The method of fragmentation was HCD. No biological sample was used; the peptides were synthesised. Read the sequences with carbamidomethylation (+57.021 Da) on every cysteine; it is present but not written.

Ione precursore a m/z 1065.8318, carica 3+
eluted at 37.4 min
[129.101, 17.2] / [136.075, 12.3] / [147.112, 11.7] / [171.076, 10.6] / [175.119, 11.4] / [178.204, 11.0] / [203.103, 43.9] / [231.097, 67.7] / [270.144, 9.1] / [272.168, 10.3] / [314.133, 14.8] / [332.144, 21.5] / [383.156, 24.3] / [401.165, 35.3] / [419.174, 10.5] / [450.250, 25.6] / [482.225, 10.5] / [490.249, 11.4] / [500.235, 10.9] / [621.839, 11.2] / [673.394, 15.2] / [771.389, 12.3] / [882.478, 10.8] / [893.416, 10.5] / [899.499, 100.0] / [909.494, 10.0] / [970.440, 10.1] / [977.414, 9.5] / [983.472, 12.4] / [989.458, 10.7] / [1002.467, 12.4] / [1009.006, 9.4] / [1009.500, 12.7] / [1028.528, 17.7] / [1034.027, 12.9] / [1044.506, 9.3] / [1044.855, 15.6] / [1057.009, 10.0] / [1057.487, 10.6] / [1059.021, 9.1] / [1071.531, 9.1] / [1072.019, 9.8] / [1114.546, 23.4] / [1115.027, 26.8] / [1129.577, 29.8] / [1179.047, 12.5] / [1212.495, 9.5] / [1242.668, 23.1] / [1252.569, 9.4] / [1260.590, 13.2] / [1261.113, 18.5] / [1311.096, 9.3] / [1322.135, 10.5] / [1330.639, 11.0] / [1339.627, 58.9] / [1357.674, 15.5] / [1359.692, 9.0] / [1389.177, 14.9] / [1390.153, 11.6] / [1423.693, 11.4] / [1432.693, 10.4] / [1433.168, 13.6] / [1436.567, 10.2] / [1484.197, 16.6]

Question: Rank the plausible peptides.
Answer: TETSVGTYESHSTSELEDLTEPEQRELK, 99%

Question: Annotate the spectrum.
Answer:
y1: 147.112
y5: 673.394
y7: 899.499
y7 2+: 450.250
y8: 1028.528
y9: 1129.577
y10: 1242.668
y10 2+: 621.839
y11: 1357.674
y19 2+: 1114.546
y20 2+: 1179.047
y21 2+: 1260.590
y22 2+: 1311.096
y23 2+: 1339.627
y24 2+: 1389.177
y25 2+: 1432.693
b2: 231.097
b3: 332.144
b4: 419.174
b18 2+: 977.414
y1-H2O: 129.101
y7-NH3: 882.478
y23-H2O 2+: 1330.639
y25-H2O 2+: 1423.693
b3-H2O: 314.133
b4-H2O: 401.165
b5-H2O: 500.235
a2: 203.103
immonium Y: 136.075

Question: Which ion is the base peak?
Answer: mz=899.499; ion=y7; description=the last 7 residues (PEQRELK), charge 1+